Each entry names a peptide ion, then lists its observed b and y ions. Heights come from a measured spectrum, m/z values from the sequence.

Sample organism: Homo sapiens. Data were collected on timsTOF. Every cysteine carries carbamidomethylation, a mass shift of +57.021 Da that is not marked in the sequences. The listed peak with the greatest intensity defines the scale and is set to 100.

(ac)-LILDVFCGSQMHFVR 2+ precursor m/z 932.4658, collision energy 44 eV
269.186 = 55 b2
421.256 = 40 y3
497.297 = 44 b4
558.315 = 100 y4
596.365 = 66 b5
689.355 = 55 y5
904.446 = 26 y7
961.467 = 59 y8
1121.498 = 52 y9
1268.566 = 65 y10
1367.635 = 35 y11
1482.662 = 53 y12

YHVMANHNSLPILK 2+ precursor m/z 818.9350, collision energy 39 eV
301.130 = 55 b2
400.198 = 39 b3
470.334 = 100 y4
531.238 = 70 b4
602.276 = 29 b5
853.377 = 90 b7
921.552 = 39 y8
967.420 = 29 b8
1035.595 = 41 y9
1167.536 = 51 b10
1237.672 = 36 y11
1336.741 = 89 y12
1490.757 = 45 b13

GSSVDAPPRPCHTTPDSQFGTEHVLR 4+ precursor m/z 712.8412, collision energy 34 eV
232.093 = 31 b3
288.203 = 43 y2
327.190 = 58 y5^2+
331.161 = 46 b4
377.714 = 66 y6^2+
387.271 = 48 y3
406.225 = 47 y7^2+
446.188 = 39 b5
479.759 = 43 y8^2+
517.225 = 50 b6
524.330 = 30 y4
543.788 = 100 y9^2+
587.304 = 63 y10^2+
631.291 = 44 b12^2+
653.373 = 38 y5
693.344 = 46 y12^2+
711.331 = 39 b8
754.421 = 31 y6
780.865 = 44 b15^2+
794.392 = 57 y14^2+
811.442 = 50 y7
881.894 = 49 b17^2+
945.924 = 30 b18^2+
958.510 = 25 y8
1019.458 = 39 b19^2+
1069.513 = 63 y18^2+
1086.569 = 47 y9
1118.040 = 38 y19^2+
1163.014 = 42 b22^2+
1166.566 = 57 y20^2+
1173.601 = 35 y10
1259.598 = 33 y22^2+
1261.574 = 32 b12
1385.681 = 37 y12
1463.670 = 39 b14

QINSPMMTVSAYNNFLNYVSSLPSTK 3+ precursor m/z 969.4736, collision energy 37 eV
356.193 = 29 b3
432.245 = 68 y4
443.225 = 54 b4
540.278 = 37 b5
545.329 = 41 y5
632.361 = 87 y6
671.318 = 80 b6
719.393 = 64 y7
802.359 = 34 b7
818.462 = 100 y8
903.406 = 36 b8
952.973 = 43 y17^2+
981.525 = 29 y9
1002.475 = 55 b9
1053.031 = 43 y19^2+
1089.507 = 40 b10
1095.568 = 74 y10
1208.652 = 41 y11
1323.607 = 20 b12
1389.677 = 53 y25^2+

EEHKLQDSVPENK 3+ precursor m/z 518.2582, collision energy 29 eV
383.198 = 52 b6^2+
440.712 = 77 b7^2+
458.722 = 80 y8^2+
487.251 = 16 y4
586.320 = 56 y5
673.352 = 40 y6
703.831 = 40 b12^2+
712.362 = 100 y12^2+
765.389 = 62 b6
788.378 = 33 y7
880.416 = 26 b7
1029.521 = 23 y9

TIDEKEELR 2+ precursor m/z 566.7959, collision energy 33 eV
215.139 = 22 b2
288.203 = 69 y2
330.166 = 15 b3
417.246 = 32 y3
459.209 = 44 b4
546.288 = 100 y4
674.383 = 40 y5
803.426 = 23 y6
845.389 = 49 b7
918.453 = 65 y7
1031.537 = 19 y8

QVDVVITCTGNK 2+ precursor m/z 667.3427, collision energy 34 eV
228.134 = 21 b2
318.177 = 24 y3
343.161 = 21 b3
419.225 = 26 y4
442.230 = 25 b4
541.298 = 34 b5
579.255 = 50 y5
654.382 = 8 b6
680.303 = 100 y6
755.430 = 18 b7
793.387 = 54 y7
892.456 = 37 y8
991.524 = 18 y9
1016.508 = 11 b9
1106.551 = 43 y10
1205.620 = 17 y11

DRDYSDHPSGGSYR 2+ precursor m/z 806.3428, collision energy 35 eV
387.162 = 36 b3
550.226 = 25 b4
723.342 = 40 y7
752.285 = 69 b6
860.401 = 100 y8
975.428 = 73 y9
1073.428 = 36 b9
1340.550 = 27 y12

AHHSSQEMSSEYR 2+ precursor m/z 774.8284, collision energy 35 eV
338.182 = 100 y2
346.162 = 46 b3
554.257 = 41 y4
772.329 = 92 y6
1029.431 = 44 y8
1203.495 = 28 y10
1340.554 = 21 y11

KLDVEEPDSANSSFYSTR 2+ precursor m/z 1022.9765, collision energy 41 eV
456.282 = 90 b4
526.262 = 95 y4
714.367 = 100 b6
811.420 = 77 b7
961.437 = 59 y8
1119.506 = 60 y10
1331.586 = 78 y12
1589.671 = 92 y14

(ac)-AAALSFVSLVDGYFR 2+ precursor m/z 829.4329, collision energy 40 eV
256.129 = 84 b3
369.213 = 100 b4
702.382 = 69 b7
902.498 = 29 b9
1001.567 = 37 b10
1402.737 = 37 y12

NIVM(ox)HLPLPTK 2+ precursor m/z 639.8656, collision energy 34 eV
248.160 = 16 y2
327.203 = 29 b3
345.213 = 100 y3
555.350 = 20 y5
668.434 = 25 y6
805.493 = 27 y7
934.518 = 22 b8
1031.571 = 18 b9

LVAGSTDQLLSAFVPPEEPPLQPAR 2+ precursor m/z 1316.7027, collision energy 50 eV
343.209 = 53 y3
471.267 = 62 y4
644.325 = 28 b7
681.404 = 43 y6
772.384 = 16 b8
778.457 = 87 y7
885.468 = 100 b9
907.500 = 61 y8
998.552 = 51 b10
1085.584 = 43 b11
1156.621 = 42 b12
1230.648 = 54 y11
1303.689 = 49 b13
1402.758 = 47 b14
1547.822 = 82 y14